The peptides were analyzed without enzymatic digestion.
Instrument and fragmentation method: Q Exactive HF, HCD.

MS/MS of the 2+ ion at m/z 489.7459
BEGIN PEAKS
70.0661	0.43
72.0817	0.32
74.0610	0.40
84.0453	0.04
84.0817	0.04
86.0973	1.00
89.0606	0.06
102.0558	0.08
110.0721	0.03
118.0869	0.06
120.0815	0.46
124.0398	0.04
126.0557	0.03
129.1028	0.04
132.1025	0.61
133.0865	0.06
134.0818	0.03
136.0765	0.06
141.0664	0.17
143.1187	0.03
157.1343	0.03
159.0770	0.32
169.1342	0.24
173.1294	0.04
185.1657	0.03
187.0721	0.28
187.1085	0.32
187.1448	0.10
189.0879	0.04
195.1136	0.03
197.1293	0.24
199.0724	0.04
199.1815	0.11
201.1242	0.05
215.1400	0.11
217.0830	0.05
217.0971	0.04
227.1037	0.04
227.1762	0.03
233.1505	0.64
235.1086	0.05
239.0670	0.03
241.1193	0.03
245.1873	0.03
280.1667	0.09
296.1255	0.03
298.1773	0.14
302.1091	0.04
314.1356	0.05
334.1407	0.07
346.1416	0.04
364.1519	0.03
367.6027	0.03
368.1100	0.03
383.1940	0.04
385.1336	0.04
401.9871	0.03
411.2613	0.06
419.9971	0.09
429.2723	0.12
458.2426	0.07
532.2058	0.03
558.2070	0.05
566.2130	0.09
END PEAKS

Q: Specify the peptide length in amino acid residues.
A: 9 residues.

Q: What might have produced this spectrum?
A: GEFSEPVTL
Probability: 0.99
Other candidates: none found

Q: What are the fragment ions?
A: [(70.0661, "imm. P"), (72.0817, "imm. V"), (74.0610, "imm. T"), (84.0453, "imm. E-H2O"), (86.0973, "imm. L/I"), (102.0558, "imm. E"), (120.0815, "imm. F"), (132.1025, "y1+"), (159.0770, "a2+"), (169.1342, "int PV-CO"), (173.1294, "int VT-CO"), (187.0721, "b2+"), (189.0879, "int SE-CO"), (197.1293, "int PV"), (199.0724, "int SE-H2O"), (201.1242, "int VT"), (215.1400, "y2-H2O+"), (217.0830, "int SE"), (217.0971, "int FS-H2O"), (227.1037, "int EP"), (233.1505, "y2+"), (235.1086, "int FS"), (280.1667, "int PVT-H2O"), (296.1255, "int SEP-H2O"), (298.1773, "int PVT"), (314.1356, "int SEP"), (334.1407, "b3+"), (346.1416, "int EFS-H2O"), (364.1519, "int EFS"), (411.2613, "y4-H2O+"), (429.2723, "y4+"), (532.2058, "b5-H2O+")]

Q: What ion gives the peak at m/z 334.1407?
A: That's b3+ at m/z 334.1407, in other words the first 3 residues (GEF), charge 1+.

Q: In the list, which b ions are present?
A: b2 and b3.

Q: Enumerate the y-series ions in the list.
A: y1, y2 and y4.

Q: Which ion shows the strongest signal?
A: The peak at m/z 86.0973 is assigned to imm. L/I, which represents the immonium ion of leucine or isoleucine.